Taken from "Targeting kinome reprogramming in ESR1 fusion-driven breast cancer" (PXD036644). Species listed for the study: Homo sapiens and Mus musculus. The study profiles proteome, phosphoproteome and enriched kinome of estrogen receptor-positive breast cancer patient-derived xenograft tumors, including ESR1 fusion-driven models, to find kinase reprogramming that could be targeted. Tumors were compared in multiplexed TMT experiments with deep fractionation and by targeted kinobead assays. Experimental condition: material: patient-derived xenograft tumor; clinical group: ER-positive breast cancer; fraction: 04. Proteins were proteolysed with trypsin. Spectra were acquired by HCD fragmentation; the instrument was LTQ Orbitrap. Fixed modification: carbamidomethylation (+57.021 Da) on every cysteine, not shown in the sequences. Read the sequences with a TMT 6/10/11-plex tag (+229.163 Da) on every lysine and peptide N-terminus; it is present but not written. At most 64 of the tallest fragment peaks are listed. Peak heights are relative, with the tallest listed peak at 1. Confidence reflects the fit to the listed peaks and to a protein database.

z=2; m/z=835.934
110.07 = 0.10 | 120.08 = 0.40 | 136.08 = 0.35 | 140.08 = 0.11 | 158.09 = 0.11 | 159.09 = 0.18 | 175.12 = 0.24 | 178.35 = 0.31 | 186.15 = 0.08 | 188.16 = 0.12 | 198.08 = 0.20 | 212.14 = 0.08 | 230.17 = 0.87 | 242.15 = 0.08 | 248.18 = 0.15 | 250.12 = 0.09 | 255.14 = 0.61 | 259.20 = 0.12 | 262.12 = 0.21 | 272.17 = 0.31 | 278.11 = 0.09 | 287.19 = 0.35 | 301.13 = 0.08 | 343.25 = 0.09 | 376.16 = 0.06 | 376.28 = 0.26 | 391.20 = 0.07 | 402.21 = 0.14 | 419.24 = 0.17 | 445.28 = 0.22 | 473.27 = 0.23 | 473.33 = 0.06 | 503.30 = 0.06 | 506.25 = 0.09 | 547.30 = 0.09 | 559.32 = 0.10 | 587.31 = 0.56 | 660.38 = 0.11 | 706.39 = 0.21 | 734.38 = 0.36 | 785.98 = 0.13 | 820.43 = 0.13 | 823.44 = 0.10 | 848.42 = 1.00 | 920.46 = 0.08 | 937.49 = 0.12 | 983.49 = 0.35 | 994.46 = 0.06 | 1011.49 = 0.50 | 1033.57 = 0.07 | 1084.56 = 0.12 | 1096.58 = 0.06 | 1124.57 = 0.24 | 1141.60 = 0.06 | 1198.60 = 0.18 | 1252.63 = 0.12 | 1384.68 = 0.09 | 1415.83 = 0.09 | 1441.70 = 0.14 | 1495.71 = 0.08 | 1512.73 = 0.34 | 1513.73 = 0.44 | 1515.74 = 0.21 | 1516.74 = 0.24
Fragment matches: {"175.12": "y_1", "272.17": "y_2", "419.24": "y_3", "547.30": "y_4", "660.38": "y_5", "823.44": "y_6", "937.49": "y_7", "1084.56": "y_8", "1198.60": "y_9", "1384.68": "y_10", "287.19": "b_1", "473.27": "b_2", "587.31": "b_3", "734.38": "b_4", "848.42": "b_5", "1011.49": "b_6", "1124.57": "b_7", "1252.63": "b_8", "158.09": "y_1-NH3", "255.14": "y_2-NH3", "402.21": "y_3-NH3", "920.46": "y_7-NH3", "994.46": "b_6-NH3", "259.20": "a_1", "445.28": "a_2", "559.32": "a_3", "706.39": "a_4", "820.43": "a_5", "983.49": "a_6", "1096.58": "a_7", "242.15": "internal-LQ", "250.12": "internal-NY-CO", "262.12": "internal-NF", "278.11": "internal-NY", "301.13": "internal-WN", "376.16": "internal-NFN", "391.20": "internal-NYL", "120.08": "F immonium", "136.08": "Y immonium", "159.09": "W immonium", "230.17": "intact tag"}
Suggested sequence: GWNFNYLQFPR
Estimated probability: 0.99
Modifications: only the fixed ones; Monoisotopic mass: 1669.8568 Da; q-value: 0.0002; Source protein: Sphingosine-1-phosphate lyase 1 (Sgpl1, Q8R0X7); Observed mass: 1669.853 Da